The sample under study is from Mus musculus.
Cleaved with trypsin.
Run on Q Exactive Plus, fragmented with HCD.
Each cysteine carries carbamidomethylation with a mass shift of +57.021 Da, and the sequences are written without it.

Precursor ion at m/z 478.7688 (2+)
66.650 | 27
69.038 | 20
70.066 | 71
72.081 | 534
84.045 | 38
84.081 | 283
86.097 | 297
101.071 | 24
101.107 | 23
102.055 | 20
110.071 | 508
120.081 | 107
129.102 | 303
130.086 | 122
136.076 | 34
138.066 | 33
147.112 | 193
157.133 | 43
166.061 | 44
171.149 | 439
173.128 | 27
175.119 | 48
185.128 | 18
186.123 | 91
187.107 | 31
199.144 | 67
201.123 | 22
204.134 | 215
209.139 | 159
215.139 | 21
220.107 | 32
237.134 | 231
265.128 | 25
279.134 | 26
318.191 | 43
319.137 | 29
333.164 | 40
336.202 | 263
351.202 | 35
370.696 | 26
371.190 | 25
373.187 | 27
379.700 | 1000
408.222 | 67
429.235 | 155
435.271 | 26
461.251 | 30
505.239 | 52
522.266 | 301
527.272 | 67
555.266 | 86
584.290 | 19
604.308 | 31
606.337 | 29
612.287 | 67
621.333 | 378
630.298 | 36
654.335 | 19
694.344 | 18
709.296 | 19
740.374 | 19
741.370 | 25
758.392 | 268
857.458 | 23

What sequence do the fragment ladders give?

Neutral mass 955.523 Da (precursor m/z 478.7688, 2+).

Here is the y series, read from the C-terminus and starting from water plus a proton (19.018):
y1 147.112: +128.094 = K
y2 204.134: +57.022 = G
y3 351.202: +147.068 = F
y4 408.222: +57.020 = G
y5 522.266: +114.044 = N
y6 621.333: +99.067 = V
y7 758.392: +137.059 = H
y8 857.458: +99.066 = V
What is left from the last y ion to MH+: 99.07 = V

b ions in order from the N-terminus, measured from a proton (1.007):
b2 199.144: +198.137 = possibly V + V
b3 336.202: +137.058 = H
b4 435.271: +99.069 = V
b6 606.337: +171.066 = a gap that may be G + N (this step gives no order)
(MH+ - H2O) less the final b ion: 332.18 = a stretch of undetermined residues

The peptide matched here is VVHVNGFGK; its mass is calculated as 955.524 Da.

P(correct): 99%
Peak annotations: V immonium 72.08; K-NH3 immonium 84.08; K immonium 101.11; H immonium 110.07; F immonium 120.08; y1-H2O 129.10; y1-NH3 130.09; y1 147.11; a2 171.15; y2-H2O 186.12; y2-NH3 187.11; b2 199.14; y2 204.13; VH-CO internal 209.14; VH internal 237.13; b3-H2O 318.19; NGF internal 319.14; b3 336.20; y3 351.20; y7-NH3++ 371.19; y7++ 379.70; y4 408.22; y8++ 429.24; b4 435.27; y5-NH3 505.24; y5 522.27; y6-NH3 604.31; b6 606.34; y6 621.33; y7-NH3 741.37; y7 758.39; y8 857.46